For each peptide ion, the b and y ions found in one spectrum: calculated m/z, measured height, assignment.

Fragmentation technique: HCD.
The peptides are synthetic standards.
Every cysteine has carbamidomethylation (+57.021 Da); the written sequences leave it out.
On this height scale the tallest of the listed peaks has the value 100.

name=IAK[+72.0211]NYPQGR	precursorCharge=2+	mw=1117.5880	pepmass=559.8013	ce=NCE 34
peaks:
175.119, 52 (y1); 185.128, 8 (b2); 232.140, 14 (y2);
360.199, 7 (y3); 385.245, 21 (b3); 457.252, 100 (y4);
467.741, 6 (y7 2+); 620.315, 48 (y5); 734.358, 96 (y6);
934.474, 58 (y7); 944.484, 10 (b8); 1005.511, 53 (y8)
$$$$

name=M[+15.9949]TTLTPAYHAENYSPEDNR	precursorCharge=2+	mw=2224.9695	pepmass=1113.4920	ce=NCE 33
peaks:
175.119, 30 (y1); 249.090, 65 (b2); 289.162, 100 (y2);
350.138, 17 (b3); 630.284, 36 (y5); 666.284, 21 (y11 2+);
717.316, 24 (y6); 831.861, 32 (y14 2+); 880.380, 15 (y7);
994.422, 25 (y8); 1123.465, 15 (y9); 1194.502, 57 (y10);
1331.561, 46 (y11); 1565.661, 12 (y13); 1662.714, 84 (y14)
$$$$

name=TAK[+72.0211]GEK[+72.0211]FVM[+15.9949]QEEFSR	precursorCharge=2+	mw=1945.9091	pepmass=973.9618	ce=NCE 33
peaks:
173.092, 16 (b2); 175.119, 41 (y1); 262.151, 35 (y2);
373.208, 100 (b3); 409.219, 54 (y3); 430.230, 22 (b4);
538.262, 49 (y4); 559.272, 14 (b5); 667.305, 46 (y5);
759.388, 11 (b6); 795.363, 67 (y6); 887.919, 9 (y13 2+);
906.457, 9 (b7); 942.399, 93 (y7); 1041.467, 69 (y8);
1188.535, 100 (y9); 1388.651, 40 (y10); 1517.694, 20 (y11);
1574.716, 68 (y12); 1774.832, 4 (y13)
$$$$

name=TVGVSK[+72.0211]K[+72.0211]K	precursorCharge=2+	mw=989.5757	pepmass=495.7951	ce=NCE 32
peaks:
147.113, 7 (y1); 201.123, 42 (b2); 258.145, 14 (b3);
317.692, 1 (y4 2+); 347.229, 13 (y2); 357.213, 2 (b4);
367.226, 3 (y5 2+); 395.737, 1 (y6 2+); 444.245, 2 (b5);
445.271, 2 (y7 2+); 547.345, 6 (y3); 634.377, 28 (y4);
644.361, 4 (b6); 733.445, 6 (y5); 790.467, 100 (y6);
844.477, 1 (b7); 889.535, 3 (y7)
$$$$

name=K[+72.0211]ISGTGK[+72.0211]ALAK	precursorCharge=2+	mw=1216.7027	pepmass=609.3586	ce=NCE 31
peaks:
147.113, 44 (y1); 218.150, 14 (y2); 314.207, 19 (b2);
331.234, 11 (y3); 401.239, 20 (b3); 402.271, 4 (y4);
408.727, 6 (b7 2+); 602.387, 4 (y5); 659.409, 10 (y6);
760.456, 4 (y7); 817.478, 18 (y8); 904.510, 100 (y9);
1017.594, 8 (y10)
$$$$

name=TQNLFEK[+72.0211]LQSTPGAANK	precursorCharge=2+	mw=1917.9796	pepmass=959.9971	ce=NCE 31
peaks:
147.113, 65 (y1); 230.114, 72 (b2); 261.156, 16 (y2);
332.193, 14 (y3); 344.156, 73 (b3); 403.230, 13 (y4);
457.241, 38 (b4); 460.251, 3 (y5); 557.304, 100 (y6);
631.325, 5 (b10 2+); 658.346, 36 (y12 2+); 658.352, 36 (y7);
733.352, 15 (b6); 745.384, 25 (y8); 788.422, 15 (y14 2+);
873.442, 27 (y9); 933.468, 28 (b7); 986.527, 25 (y10);
1046.552, 21 (b8); 1186.643, 17 (y11); 1315.685, 6 (y12);
1462.754, 16 (y13); 1689.881, 3 (y15)
$$$$